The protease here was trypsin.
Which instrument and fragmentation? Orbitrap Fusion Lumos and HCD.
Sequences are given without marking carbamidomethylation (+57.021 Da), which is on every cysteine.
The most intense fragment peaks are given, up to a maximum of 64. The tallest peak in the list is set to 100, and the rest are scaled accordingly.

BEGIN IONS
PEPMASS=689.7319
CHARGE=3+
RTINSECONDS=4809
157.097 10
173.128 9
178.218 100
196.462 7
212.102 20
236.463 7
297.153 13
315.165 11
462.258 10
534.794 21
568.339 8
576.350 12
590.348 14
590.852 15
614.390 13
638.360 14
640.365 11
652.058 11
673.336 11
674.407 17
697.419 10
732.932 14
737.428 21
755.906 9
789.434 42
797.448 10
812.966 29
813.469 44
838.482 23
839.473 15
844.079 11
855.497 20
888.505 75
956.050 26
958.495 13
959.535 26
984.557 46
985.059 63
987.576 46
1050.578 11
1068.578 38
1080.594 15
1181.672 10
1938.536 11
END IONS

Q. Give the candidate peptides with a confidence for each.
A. VGSAKPGLQK[GG]VVDVLDSIK (confidence 99%)

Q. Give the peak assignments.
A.
157.097,b2
297.153,b4-H2O
315.165,b4
462.258,y4
590.348,b11^2
590.852,b11^2 M+1
638.360,internal PGLQK[GG]
674.407,y6
737.428,internal PGLQK[GG]V
789.434,y7
812.966,y14^2
813.469,y14^2 M+1
838.482,b9
888.505,y8
956.050,y17^2
984.557,y18^2
985.059,y18^2 M+1
987.576,y9

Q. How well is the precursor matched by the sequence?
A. Theoretical m/z 689.7318; mass error +0.2 ppm.

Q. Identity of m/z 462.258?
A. The signal at m/z 462.258 is annotated y4: the last 4 residues (DSIK), charge 1+.